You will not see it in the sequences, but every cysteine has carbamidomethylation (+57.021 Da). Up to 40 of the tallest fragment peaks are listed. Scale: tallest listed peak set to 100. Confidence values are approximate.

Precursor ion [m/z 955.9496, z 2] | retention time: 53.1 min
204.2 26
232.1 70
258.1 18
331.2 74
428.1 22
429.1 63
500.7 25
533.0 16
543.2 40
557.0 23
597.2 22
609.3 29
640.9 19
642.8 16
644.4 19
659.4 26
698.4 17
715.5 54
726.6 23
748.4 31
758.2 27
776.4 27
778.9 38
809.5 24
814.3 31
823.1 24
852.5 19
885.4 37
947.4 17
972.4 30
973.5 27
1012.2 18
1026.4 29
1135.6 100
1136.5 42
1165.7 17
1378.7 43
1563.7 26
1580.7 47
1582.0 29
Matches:
  CAVSDSGVYSAVATNPQGK (prob. 99%)
Formula: C79H127N23O30S
Cleavages seen: 12 of 18
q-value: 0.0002
Source protein: Myomesin 2a (myom2a, E7EYE1)
Protein positions: 187-205
Protein's organism: Danio rerio
Fragment assignments: 204.2 y2 +GK | 429.1 y4 +PQ | 543.2 y5 +N | 644.4 y6 +T | 715.5 y7 +A | 814.3 y8 +V | 885.4 y9 +A | 972.4 y10 +S | 1135.6 y11 +Y | 1378.7 y14 +SGV | 1580.7 y16 +SD | 232.1 b2 +CA | 331.2 b3 +V | 776.4 b8 | 1026.4 b10 +YS | 698.4 y7-NH3 | 1563.7 y16-NH3 | 758.2 b8-H2O | 748.4 a8 | 1136.5 y11 13C

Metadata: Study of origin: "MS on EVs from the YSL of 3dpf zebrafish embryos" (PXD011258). Material from Danio rerio was analysed. The sample: material: extracellular vesicles. The protein sample was treated with trypsin for digestion. Fragment spectra were generated by HCD and measured on LTQ Orbitrap. The fragment scans are low resolution (about ±0.5 m/z).